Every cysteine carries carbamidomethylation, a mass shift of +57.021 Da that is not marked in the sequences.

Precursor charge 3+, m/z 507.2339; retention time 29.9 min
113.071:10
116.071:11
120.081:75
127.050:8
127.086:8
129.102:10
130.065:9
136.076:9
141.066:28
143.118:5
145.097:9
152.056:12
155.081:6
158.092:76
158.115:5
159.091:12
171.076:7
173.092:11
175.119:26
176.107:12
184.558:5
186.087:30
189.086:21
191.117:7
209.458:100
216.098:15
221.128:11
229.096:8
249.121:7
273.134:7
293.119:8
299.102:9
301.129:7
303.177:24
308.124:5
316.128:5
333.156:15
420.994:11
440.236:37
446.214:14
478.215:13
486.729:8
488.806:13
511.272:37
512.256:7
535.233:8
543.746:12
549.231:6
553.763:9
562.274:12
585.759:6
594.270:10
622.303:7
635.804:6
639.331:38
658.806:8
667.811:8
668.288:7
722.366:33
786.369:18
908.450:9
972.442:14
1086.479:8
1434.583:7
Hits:
  NAFTNWM[+15.9949]QAHQR (prob. 0.99)
Modifications: oxidation on M7
Intensity explained: 60%
Backbone bonds with an ion: 10 of 11
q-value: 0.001
Source protein: Cysteine proteinase 4 (cprD, P54639)
Protein positions: 28-39
Precursor neutral mass: 1518.680 Da
Ions assigned: 120.081 is imm(F), 158.092 is a2, 159.091 is imm(W), 175.119 is y1, 186.087 is b2, 216.098 is internal TN, 221.128 is internal FT-28, 249.121 is internal FT, 273.134 is internal NW-28, 301.129 is internal NW, 303.177 is y2, 316.128 is b3-17, 333.156 is b3, 440.236 is y3, 478.215 is y7-17^2, 486.729 is y7^2, 511.272 is y4, 535.233 is y8-17^2, 543.746 is y8^2, 562.274 is y9-64^2, 585.759 is y9-17^2, 594.270 is y9^2, 622.303 is y5-17, 635.804 is y10-64^2, 639.331 is y5, 658.806 is y10-18^2, 667.811 is y10^2, 722.366 is y6-64, 786.369 is y6, 908.450 is y7-64, 972.442 is y7, 1086.479 is y8

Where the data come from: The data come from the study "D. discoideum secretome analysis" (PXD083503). Sample species: Dictyostelium discoideum. Recorded for this sample: material: culture supernatant (secretome); treatment: starvation; time: 6 h; medium: phosphate buffer-sorbitol with 100 µM CaCl2. Proteins were proteolysed with trypsin. The measurements were made on Q Exactive.